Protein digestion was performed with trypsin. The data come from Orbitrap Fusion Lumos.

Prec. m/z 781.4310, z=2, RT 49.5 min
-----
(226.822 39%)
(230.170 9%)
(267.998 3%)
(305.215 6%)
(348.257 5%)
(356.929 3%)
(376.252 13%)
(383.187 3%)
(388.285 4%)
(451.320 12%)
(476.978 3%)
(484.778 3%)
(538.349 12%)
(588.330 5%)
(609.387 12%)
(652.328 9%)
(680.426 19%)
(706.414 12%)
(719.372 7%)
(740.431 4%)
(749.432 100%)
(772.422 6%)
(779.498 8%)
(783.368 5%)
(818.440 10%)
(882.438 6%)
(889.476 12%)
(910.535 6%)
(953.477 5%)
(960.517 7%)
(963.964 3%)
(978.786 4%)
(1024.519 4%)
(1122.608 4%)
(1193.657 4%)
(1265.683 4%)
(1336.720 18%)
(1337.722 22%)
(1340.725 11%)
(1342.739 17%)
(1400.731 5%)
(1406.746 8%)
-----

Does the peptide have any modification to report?
Yes: a TMTpro tag on the N-terminus, oxidation on M2 and a TMTpro tag on K9.

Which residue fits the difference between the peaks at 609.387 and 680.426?
The separation is 71.039, consistent with alanine (A) at residue mass 71.037.

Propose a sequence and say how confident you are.
[+304.2071]-AM[+15.9949]EMVAASK[+304.2071], probability 0.99

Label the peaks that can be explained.
y1: 451.320
y2: 538.349
y3: 609.387
y4: 680.426
y5: 779.498
y6: 910.535
b1: 376.252
b3: 652.328
b4: 783.368
b5: 882.438
b6: 953.477
b7: 1024.519
y8-CH4SO: 1122.608
b3-CH4SO: 588.330
b4-CH4SO: 719.372
b5-CH4SO: 818.440
b6-CH4SO: 889.476
b7-CH4SO: 960.517
a1: 348.257
precursor-CH4SO²⁺: 749.432
precursor-H2O²⁺: 772.422
intact tag: 305.215

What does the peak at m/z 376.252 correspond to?
The peak at m/z 376.252 belongs to b1, i.e. the first residue (A), charge 1+.

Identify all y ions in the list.
y1, y2, y3, y4, y5 and y6.

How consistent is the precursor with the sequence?
Error in ppm: -1.7 (calculated m/z 781.4323).

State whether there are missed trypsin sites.
Missed cleavages: none.